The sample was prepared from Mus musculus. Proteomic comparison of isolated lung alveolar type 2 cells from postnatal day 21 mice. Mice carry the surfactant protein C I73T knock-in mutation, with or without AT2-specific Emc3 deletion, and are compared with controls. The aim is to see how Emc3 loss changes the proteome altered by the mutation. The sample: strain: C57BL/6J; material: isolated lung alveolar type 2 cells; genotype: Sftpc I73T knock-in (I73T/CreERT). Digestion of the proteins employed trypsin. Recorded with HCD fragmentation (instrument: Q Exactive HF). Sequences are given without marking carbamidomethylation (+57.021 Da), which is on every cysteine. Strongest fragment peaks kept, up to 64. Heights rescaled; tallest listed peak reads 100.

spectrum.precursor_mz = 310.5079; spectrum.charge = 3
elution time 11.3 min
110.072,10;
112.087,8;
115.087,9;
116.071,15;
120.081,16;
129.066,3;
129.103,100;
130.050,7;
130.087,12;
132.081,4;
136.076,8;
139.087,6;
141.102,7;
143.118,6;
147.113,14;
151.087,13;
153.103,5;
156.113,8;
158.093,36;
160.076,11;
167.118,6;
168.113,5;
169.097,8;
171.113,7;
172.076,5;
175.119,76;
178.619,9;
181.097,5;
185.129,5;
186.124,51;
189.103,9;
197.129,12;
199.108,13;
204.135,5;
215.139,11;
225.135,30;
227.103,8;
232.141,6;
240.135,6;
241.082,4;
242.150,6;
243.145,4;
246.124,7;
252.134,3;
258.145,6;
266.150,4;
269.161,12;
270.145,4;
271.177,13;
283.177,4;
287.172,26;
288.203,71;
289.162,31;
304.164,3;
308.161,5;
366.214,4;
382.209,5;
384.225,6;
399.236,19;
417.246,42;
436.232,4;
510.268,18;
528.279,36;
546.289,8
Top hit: GKTPEEIR
Chance of being right: 0.99
Modifications: none
Molecular formula: C39H68N12O14
Calculated mass: 928.4978 Da
Intensity explained: 50%
Cleavages seen: 6 of 7
Organism: Mus musculus
Measured neutral mass: 928.502 Da
Order taken from the database: G1-K2
Matched peaks:
- 112.087: Imm-R-NH3
- 158.093: y1-NH3
- 168.113: b2-H2O
- 169.097: b2-NH3
- 171.113: internal-TP-CO
- 175.119: y1
- 181.097: internal-TP-H2O
- 186.124: b2
- 199.108: internal-TP
- 227.103: internal-PE
- 269.161: b3-H2O
- 270.145: b3-NH3
- 271.177: y2-NH3
- 287.172: b3
- 288.203: y2
- 366.214: b4-H2O
- 384.225: b4
- 399.236: y3-H2O
- 417.246: y3
- 528.279: y4-H2O
- 546.289: y4